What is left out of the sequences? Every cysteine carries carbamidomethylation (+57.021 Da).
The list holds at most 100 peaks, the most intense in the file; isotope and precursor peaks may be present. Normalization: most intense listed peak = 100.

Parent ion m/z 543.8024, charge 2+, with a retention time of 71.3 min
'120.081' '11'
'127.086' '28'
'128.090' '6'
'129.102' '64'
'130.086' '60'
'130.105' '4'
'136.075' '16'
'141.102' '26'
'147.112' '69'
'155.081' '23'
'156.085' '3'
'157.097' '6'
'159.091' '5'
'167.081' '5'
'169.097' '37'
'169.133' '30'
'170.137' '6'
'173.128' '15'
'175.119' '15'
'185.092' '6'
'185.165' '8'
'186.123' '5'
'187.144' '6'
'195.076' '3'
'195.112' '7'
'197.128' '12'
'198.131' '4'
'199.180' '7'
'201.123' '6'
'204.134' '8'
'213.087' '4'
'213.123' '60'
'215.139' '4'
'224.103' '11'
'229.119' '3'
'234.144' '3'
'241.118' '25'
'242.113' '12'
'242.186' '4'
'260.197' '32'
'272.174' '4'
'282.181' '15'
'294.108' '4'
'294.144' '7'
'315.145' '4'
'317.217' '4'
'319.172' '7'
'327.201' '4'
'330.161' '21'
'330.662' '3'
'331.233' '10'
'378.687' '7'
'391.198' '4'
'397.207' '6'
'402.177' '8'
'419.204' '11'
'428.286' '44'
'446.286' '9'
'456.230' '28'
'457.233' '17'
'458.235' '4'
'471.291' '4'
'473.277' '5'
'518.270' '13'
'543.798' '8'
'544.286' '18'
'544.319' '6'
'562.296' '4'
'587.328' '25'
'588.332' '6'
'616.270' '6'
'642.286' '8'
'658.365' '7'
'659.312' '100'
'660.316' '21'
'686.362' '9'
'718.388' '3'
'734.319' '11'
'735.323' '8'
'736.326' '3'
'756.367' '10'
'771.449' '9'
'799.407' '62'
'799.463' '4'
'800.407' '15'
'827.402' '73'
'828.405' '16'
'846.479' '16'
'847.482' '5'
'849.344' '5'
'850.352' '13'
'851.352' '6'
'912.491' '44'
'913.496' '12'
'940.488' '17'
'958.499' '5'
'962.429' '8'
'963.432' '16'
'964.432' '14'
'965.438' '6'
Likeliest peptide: (+26)-DVFRDPALK
Estimated confidence: probable, 85%
Monoisotopic mass: 1085.5869 Da
Intensity explained: 63%
Protein match: Large ribosomal subunit protein eL27 (RPL27, P61353)
Residues: 99-107
Measured neutral mass: 1085.590 Da
Order not shown by the fragments: F3-D5
Peak annotations: y1 (147.112) | y2 (260.197) | y3 (331.233) | y4 (428.286) | y7 (846.479) | y8++ (473.277) | b2 (241.118) | b5 (659.312) | b5++ (330.161) | b6 (756.367) | b6++ (378.687) | b7 (827.402) | b8 (940.488) | y1-H2O (129.102) | y1-NH3 (130.086) | y2-H2O (242.186) | b5-NH3 (642.286) | a2 (213.123) | a7 (799.407) | a8 (912.491) | prec++ (543.798) | int. PA-CO (141.102) | int. PA (169.097) | int. DP-CO (185.092) | int. DP (213.087) | int. PAL (282.181) | int. DPAL (397.207) | int. FRD (419.204) | int. VFRD (518.270) | immonium F (120.081) | y1-H2O isotope (130.105) | b5++ isotope (330.662) | b5 isotope (660.316) | a7 isotope (800.407) | b7 isotope (828.405) | y7 isotope (847.482) | a8 isotope (913.496)

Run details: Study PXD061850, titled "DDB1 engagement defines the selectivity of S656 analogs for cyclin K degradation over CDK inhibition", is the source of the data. Species of origin: Homo sapiens. Recorded for this sample: strain: OCI-AML5; material: cells. Protein cleavage by trypsin. The instrument was Q Exactive HF, and the fragmentation method was HCD.